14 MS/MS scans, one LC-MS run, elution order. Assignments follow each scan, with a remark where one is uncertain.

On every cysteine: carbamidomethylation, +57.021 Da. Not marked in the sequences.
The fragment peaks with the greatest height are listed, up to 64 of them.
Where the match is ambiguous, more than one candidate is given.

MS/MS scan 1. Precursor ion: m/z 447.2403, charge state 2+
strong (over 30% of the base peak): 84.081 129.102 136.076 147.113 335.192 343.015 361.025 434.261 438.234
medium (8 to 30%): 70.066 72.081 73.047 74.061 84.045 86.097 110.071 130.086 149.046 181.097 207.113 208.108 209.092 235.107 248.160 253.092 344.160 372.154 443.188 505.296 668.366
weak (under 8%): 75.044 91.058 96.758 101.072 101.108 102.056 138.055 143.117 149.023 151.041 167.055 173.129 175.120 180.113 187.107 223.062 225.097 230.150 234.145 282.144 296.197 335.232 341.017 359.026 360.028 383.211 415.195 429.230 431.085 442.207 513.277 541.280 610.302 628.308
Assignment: QPYAVSTK [99%]
Chemical formula: C40H64N10O13; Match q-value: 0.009; Protein: Large ribosomal subunit protein uL4 C-terminal domain-containing protein (TRIADDRAFT_63312, B3RZ62)
Fragment matches:
70.066,immonium P
72.081,immonium V
74.061,immonium T
84.045,immonium Q-NH3
84.081,immonium K-NH3
101.072,a1
101.108,immonium K
129.102,y1-H2O
130.086,y1-NH3
136.076,immonium Y
147.113,y1
187.107,int VS
207.113,int YA-CO
208.108,b2-H2O
209.092,b2-NH3
230.150,y2-H2O
235.107,int YA
248.160,y2
335.192,y3
372.154,b3-NH3
383.211,y7 2+
434.261,y4
438.234,prec-H2O 2+
442.207,b4-H2O
443.188,b4-NH3
505.296,y5
541.280,b5-H2O
628.308,b6-H2O
668.366,y6

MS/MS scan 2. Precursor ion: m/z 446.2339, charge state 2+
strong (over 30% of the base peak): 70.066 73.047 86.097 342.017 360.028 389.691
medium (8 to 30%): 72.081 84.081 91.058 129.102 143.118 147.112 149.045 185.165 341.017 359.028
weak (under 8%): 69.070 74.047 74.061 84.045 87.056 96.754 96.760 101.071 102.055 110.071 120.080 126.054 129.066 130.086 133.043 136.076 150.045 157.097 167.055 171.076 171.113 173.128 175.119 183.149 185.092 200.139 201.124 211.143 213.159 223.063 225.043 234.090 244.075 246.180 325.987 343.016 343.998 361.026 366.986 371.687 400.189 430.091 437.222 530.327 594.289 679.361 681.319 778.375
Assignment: IPSSCSLK [40%]; alternatively none of these [60%]
Fragment matches:
70.066,immonium P
84.081,immonium K-NH3
86.097,immonium L/I
129.102,y1-H2O
130.086,y1-NH3
133.043,immonium C(cam)
147.112,y1
183.149,a2
211.143,b2
389.691,y7 2+
594.289,y5
681.319,y6
778.375,y7

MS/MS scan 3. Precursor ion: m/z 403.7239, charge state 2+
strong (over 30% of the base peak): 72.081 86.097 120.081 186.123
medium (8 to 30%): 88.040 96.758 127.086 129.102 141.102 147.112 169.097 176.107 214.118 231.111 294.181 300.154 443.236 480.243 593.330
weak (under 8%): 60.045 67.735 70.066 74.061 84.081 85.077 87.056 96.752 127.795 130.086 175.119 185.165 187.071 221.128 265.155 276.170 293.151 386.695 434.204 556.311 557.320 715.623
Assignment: NVIGEFK [55%]; alternatively none of these [45%]
Fragment matches:
72.081,immonium V
84.081,immonium K-NH3
86.097,immonium L/I
87.056,a1
120.081,immonium F
129.102,y1-H2O
130.086,y1-NH3
147.112,y1
186.123,a2
187.071,int GE
214.118,b2
276.170,y2-H2O
294.181,y2
300.154,int IGE
480.243,y4
593.330,y5

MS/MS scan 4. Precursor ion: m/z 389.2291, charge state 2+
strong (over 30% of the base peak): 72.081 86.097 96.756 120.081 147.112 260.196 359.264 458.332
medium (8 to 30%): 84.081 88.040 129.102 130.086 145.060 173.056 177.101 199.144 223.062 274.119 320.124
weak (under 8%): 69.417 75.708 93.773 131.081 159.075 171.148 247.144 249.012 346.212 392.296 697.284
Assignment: unidentified

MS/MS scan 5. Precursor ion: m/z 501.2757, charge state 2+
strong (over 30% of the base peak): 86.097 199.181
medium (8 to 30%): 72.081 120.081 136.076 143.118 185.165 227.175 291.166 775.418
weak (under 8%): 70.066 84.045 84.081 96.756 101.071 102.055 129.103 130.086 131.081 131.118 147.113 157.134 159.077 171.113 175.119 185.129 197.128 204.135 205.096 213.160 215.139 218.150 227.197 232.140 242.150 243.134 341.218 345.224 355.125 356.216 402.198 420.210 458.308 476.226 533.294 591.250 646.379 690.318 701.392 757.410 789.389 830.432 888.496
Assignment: VIVVDWDR [70%]; alternatively none of these [30%]
Fragment matches:
72.081,immonium V
86.097,immonium L/I
175.119,y1
185.165,a2
213.160,b2
476.226,y3
591.250,y4
690.318,y5
789.389,y6

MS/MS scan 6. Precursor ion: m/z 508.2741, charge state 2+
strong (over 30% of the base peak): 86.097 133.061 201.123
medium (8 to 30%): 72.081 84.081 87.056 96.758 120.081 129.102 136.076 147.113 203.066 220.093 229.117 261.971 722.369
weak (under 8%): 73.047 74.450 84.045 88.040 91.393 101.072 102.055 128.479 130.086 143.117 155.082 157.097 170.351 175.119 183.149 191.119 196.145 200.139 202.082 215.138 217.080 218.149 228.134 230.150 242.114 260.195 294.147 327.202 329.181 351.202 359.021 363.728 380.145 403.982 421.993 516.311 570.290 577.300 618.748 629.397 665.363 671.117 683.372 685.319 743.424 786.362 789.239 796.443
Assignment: no confident match

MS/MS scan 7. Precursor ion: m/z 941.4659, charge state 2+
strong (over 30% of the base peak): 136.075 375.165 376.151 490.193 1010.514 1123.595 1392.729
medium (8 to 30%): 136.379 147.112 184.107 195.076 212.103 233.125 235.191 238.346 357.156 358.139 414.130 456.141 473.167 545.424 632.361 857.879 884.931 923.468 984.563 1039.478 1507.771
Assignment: not identified

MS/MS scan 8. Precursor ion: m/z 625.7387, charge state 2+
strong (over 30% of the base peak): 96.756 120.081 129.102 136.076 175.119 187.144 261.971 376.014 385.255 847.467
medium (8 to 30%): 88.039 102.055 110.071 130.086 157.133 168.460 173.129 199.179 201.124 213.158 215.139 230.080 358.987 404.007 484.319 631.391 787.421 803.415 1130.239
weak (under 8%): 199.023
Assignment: unidentified

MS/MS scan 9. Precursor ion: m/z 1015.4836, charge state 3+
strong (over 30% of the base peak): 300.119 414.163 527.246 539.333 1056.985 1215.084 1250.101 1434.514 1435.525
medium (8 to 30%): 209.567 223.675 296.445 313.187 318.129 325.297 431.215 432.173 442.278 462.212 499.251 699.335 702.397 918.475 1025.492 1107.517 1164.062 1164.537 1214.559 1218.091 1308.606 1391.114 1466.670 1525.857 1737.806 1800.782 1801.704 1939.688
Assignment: no peptide assigned

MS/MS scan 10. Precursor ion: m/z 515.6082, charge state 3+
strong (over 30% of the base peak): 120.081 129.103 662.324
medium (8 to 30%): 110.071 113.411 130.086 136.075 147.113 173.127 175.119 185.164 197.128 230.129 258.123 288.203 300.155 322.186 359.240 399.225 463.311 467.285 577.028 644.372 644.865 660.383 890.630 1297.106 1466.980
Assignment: not identified

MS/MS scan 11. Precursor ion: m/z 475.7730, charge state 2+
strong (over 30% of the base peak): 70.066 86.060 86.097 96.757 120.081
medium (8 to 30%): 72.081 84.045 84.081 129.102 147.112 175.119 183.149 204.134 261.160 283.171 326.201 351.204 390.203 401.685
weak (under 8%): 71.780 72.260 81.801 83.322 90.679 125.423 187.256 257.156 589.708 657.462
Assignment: unassigned

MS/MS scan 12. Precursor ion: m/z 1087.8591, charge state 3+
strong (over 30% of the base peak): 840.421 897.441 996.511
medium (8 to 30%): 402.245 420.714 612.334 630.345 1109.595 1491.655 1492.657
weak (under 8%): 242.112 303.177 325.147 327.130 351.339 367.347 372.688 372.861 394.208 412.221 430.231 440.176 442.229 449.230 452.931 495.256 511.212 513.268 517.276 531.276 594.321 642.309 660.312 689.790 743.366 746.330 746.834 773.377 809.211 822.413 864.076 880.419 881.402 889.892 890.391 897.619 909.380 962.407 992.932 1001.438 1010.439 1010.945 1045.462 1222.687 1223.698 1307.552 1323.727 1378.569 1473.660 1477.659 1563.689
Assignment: unidentified

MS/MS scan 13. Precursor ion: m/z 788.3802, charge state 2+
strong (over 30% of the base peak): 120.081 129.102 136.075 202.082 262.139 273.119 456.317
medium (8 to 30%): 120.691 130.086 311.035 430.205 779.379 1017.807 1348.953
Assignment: KLNM[+15.9949]SSFCKTTDK [60%]; alternatively none of these [40%]
Fragment matches:
120.081,immonium F
129.102,y1-H2O
130.086,y1-NH3
262.139,y2
779.379,prec-H2O 2+

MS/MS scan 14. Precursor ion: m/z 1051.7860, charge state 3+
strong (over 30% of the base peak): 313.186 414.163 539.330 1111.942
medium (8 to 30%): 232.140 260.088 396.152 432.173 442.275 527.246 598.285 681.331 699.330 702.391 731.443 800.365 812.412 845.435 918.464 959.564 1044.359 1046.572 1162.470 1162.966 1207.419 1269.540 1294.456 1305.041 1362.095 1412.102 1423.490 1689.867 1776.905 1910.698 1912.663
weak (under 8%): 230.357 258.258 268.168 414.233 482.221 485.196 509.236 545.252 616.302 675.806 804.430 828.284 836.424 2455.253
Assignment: unassigned

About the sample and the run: Taxonomy: Trichoplax sp. H2. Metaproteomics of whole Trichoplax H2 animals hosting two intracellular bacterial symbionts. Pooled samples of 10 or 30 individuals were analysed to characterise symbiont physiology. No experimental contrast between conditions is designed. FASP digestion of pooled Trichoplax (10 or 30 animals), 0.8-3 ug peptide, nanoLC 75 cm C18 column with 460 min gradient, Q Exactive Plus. Digestion of the proteins employed trypsin. Peptides were fragmented with HCD.